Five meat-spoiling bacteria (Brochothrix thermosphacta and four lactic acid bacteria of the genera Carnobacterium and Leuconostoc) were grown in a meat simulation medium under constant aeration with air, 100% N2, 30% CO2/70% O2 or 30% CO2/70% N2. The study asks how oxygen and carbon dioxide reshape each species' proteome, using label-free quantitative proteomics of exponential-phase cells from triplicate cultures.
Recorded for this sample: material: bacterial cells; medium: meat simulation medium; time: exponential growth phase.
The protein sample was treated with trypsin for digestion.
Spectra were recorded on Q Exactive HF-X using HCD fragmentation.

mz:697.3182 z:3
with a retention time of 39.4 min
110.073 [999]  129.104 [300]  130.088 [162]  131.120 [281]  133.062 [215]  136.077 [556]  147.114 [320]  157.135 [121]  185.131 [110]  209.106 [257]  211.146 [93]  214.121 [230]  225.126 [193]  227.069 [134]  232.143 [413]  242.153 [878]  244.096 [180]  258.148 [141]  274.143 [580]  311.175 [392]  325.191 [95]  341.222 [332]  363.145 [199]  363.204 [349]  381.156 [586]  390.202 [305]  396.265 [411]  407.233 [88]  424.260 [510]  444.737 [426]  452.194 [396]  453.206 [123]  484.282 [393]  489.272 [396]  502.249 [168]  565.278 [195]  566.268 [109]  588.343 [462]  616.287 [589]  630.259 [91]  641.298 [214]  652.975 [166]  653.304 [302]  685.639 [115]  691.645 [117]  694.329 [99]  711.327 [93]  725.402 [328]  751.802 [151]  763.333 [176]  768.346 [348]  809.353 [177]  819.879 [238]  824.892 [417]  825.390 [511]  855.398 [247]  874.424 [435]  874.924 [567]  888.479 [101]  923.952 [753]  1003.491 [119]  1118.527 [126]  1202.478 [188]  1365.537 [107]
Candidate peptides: {"DQHALEDYDDYHVVNEK": "99%"}
Calculated mass: 2088.9025 Da; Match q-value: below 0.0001; Organism: Leuconostoc gelidum; Neutral mass: 2088.933 Da; Order not shown by the fragments: D1-Q2, N15-E16
Fragment ions: 110.073 -> imm(H) | 616.287 -> y15^3+ | 381.156 -> b3 | 136.077 -> imm(Y) | 588.343 -> y5 | 444.737 -> y7^2+ | 489.272 -> y4 | 452.194 -> b4 | 363.204 -> y6^2+ | 725.402 -> y6 | 147.114 -> y1 | 390.202 -> y3 | 129.104 -> y1-H2O | 209.106 -> internal-HA | 855.398 -> y14^2+ | 819.879 -> y13^2+ | 214.121 -> internal-VN | 641.298 -> y10^2+ | 363.145 -> b3-H2O | 565.278 -> b5 | 1202.478 -> b10 | 244.096 -> b2 | 809.353 -> b7 | 763.333 -> y12^2+ | 502.249 -> y8^2+ | 130.088 -> y1-NH3 | 751.802 -> b12^2+ | 258.148 -> y2-H2O | 227.069 -> b2-NH3 | 1118.527 -> y9 | 157.135 -> internal-AL-CO | 1003.491 -> y8 | 691.645 -> parent-NH3^3+ | 185.131 -> internal-AL | 1365.537 -> b11 | 694.329 -> b6